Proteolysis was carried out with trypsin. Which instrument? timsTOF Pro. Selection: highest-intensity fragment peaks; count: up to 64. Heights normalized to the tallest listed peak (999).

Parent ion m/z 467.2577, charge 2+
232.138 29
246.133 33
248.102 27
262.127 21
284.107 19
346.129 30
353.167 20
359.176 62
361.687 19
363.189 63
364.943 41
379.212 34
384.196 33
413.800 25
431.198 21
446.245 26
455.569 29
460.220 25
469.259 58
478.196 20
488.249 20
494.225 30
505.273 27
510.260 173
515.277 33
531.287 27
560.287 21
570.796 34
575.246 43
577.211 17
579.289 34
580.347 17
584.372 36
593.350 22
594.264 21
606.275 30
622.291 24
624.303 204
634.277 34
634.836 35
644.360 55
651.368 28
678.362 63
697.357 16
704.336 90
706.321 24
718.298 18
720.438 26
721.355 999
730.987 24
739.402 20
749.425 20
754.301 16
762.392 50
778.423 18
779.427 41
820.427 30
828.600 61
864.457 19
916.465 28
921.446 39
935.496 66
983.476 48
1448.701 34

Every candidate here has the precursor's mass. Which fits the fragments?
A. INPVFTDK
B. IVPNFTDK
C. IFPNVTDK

The answer is B.

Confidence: 0.99
Peak identities: y3 +TDK = 363.189, y4 +F = 510.260, y5 +N = 624.303, y6 +P = 721.355, y7 +V = 820.427, y6-17 = 704.336, int PNF = 359.176, int PNFT = 460.220, int NFTD = 478.196, int PNFTD = 575.246